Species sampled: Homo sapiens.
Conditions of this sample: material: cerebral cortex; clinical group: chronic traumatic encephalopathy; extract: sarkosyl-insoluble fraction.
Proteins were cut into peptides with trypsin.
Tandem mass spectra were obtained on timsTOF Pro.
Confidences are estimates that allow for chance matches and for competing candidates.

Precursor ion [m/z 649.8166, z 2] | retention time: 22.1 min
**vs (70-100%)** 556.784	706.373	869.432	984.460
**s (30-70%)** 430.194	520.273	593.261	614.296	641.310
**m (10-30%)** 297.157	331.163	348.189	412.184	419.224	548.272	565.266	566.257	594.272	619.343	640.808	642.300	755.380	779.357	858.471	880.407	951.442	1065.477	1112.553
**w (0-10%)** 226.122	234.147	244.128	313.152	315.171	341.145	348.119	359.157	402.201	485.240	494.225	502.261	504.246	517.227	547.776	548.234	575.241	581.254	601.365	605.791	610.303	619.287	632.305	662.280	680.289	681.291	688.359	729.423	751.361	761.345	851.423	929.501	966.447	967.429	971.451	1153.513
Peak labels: {"y2": 234.15, "y7": 869.43, "y8": 984.46, "y10++": 593.26, "b3": 315.17, "b4": 430.19, "b7++": 412.18, "b9": 1065.48, "y7-H2O": 851.42, "y8-H2O": 966.45, "y8-NH3": 967.43, "b3-H2O": 297.16, "a4": 402.20, "prec-H2O++": 640.81, "prec-NH3++": 641.31}
Candidate: LSNDHQQNQSK, probability 80%
Measured neutral mass: 1297.619 Da